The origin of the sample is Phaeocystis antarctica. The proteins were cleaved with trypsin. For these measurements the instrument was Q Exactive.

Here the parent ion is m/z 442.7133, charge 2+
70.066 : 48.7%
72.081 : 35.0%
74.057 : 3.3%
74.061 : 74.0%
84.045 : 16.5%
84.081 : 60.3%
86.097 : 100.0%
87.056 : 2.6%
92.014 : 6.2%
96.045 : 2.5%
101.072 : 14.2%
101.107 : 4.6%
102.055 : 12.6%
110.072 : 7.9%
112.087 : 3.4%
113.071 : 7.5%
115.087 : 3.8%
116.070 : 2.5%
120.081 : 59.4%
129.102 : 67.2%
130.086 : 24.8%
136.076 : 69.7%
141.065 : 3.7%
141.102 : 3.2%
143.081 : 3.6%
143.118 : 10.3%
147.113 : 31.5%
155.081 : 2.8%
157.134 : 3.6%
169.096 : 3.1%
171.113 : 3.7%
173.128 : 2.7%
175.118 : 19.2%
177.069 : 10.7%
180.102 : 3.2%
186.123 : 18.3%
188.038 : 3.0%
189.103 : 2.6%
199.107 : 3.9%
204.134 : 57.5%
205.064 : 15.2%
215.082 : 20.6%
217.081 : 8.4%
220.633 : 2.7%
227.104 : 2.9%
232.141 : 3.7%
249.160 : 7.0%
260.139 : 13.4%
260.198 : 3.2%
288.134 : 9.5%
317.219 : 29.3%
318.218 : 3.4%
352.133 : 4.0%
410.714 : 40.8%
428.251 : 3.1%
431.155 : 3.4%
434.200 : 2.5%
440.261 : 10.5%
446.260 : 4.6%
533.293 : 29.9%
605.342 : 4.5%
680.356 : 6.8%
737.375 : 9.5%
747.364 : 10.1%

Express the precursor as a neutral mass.
Mass (neutral) 883.412 Da, computed as (m/z − 1.00728) × 2.

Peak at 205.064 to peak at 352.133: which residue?
The two peaks differ by 147.069; this matches phenylalanine (F), residue mass 147.068.

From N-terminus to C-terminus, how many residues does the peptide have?
Its length is 8 residues.

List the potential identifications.
M(ox)GFSELGK [firm, 99%]

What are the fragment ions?
- 147.113: y1 +K
- 204.134: y2 +G
- 317.219: y3 +L
- 446.260: y4 +E
- 533.293: y5 +S
- 680.356: y6 +F
- 737.375: y7 +G
- 205.064: b2 +M(ox)G
- 352.133: b3 +F
- 129.102: y1-H2O
- 130.086: y1-NH3
- 186.123: y2-H2O
- 428.251: y4-H2O
- 141.065: b2-CH4SO
- 288.134: b3-CH4SO
- 177.069: a2
- 410.714: p-CH4SO^2
- 434.200: p-NH3^2
- 84.045: E-H2O immonium
- 84.081: K-NH3 immonium
- 86.097: L/I immonium
- 101.107: K immonium
- 102.055: E immonium
- 120.081: F immonium